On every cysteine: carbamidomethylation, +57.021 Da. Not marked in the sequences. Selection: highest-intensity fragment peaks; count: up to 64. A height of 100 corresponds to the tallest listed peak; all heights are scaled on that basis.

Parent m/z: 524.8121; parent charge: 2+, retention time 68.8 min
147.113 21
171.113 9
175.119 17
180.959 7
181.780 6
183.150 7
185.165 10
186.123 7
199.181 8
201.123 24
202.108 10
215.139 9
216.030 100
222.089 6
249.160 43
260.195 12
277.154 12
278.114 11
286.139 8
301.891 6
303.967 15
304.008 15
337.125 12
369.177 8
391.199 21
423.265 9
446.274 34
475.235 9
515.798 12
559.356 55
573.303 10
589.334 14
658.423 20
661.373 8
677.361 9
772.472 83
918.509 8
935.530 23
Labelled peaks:
int(IG)	171.113
y1	175.119
int(TL)	215.139
a2	249.160
b2	277.154
int(YN)	278.114
b3	391.199
y4	446.274
p-18(2+)	515.798
y5	559.356
y6	658.423
y7	772.472
y8-17	918.509
y8	935.530
Candidate: IYNVIGTLR
Estimated confidence: 65%
Other contenders: IYNVIGTIR (prob. 35%)
Mass alone cannot separate the I and L versions.
Neutral mass: 1047.610 Da

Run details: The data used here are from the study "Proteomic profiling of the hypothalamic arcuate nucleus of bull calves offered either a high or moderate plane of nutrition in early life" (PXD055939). The biological material was derived from Bos taurus. Recorded for this sample: material: hypothalamic arcuate nucleus. Digest: trypsin. Peptides were fragmented with HCD and the spectra were recorded on Q Exactive HF.